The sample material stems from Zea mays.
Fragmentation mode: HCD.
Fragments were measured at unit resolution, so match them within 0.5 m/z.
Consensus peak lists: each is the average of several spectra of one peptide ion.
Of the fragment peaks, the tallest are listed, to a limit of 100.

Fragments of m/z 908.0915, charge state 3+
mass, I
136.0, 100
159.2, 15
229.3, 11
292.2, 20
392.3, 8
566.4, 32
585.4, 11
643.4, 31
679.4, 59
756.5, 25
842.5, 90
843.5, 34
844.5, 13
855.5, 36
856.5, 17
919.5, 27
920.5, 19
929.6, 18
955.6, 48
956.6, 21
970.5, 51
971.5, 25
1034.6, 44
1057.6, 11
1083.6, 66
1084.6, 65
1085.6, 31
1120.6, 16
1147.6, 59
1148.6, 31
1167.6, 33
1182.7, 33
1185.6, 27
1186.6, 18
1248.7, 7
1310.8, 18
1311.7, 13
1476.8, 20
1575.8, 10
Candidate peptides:
#1 HNQADLYLETYQVLDM(+15.99)EMSHLR (confidence 0.75)
#2 HNQADLYLETYQVLDMEM(+15.99)SHLR (confidence 0.25)
Fragment assignments for the first candidate: y5 = 643.4 | y7 = 919.5 | y8 = 1034.6 | y9 = 1147.6 | b5 = 566.4 | b6 = 679.4 | b7 = 842.5 | b8 = 955.6 | b10 = 1185.6 | b12 = 1476.8 | b13 = 1575.8 | b10-H2O = 1167.6 | imm Y = 136.0 | b7 isotope = 843.5 | y7 isotope = 920.5 | b8 isotope = 956.6 | y9 isotope = 1148.6 | b10 isotope = 1186.6